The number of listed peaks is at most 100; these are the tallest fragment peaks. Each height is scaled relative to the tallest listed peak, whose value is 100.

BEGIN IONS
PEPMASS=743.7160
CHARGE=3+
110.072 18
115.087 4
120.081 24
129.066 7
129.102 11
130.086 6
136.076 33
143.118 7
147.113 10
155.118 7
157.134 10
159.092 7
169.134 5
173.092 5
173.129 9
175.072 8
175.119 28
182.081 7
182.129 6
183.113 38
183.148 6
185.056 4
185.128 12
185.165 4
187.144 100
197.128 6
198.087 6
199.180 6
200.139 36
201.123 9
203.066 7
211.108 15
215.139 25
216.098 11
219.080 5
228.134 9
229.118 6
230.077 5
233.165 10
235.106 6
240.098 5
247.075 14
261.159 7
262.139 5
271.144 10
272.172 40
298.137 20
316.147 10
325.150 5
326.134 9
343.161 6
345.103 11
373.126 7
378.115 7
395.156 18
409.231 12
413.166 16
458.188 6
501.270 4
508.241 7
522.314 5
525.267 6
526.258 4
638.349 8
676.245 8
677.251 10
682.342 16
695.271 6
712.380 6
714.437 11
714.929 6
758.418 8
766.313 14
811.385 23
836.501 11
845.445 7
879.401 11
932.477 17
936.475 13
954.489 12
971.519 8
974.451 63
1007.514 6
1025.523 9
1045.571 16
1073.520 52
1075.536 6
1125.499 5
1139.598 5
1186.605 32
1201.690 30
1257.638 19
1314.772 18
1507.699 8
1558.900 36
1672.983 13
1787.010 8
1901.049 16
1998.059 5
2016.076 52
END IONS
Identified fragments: 175.12: y1 +R, 272.17: y2 +P, 409.23: y3 +H, 522.31: y4 +L, 682.34: y5 +C[Carbamidomethyl], 811.39: y6 +E, 974.45: y7 +Y, 1073.52: y8 +V, 1186.61: y9 +I, 1257.64: y10 +A, 228.13: b2 +QV, 343.16: b3 +D, 211.11: b2-NH3, 325.15: b3-H2O, 326.13: b3-NH3, 413.17: b4-NH3, 525.27: b5-H2O, 638.35: b6-H2O, 954.49: b9-H2O, 1025.52: b10-H2O, 1139.60: b11-NH3, 200.14: a2, 110.07: Imm-H, 136.08: Imm-Y
Likeliest peptide: QVDSLLTNTAIVYEC[Carbamidomethyl]LHPR (confidence 99%)
Mods: carbamidomethylation on C15
Calculated mass: 2228.1260 Da
Mass error: +0.1 ppm
Explained intensity: 35%
Backbone bonds with an ion: 12 of 18
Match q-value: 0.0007
Stretches of unproven order: Q1-V2, S4-T9

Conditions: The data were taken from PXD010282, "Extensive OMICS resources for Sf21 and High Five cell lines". The study covers Spodoptera frugiperda and Trichoplusia ni. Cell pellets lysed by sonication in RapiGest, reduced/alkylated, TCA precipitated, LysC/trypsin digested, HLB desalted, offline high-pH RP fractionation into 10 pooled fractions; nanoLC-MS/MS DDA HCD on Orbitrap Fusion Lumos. Peptides were generated by digestion with trypsin. Processing: isotope clusters collapsed and converted to charge 1; other peaks left as measured.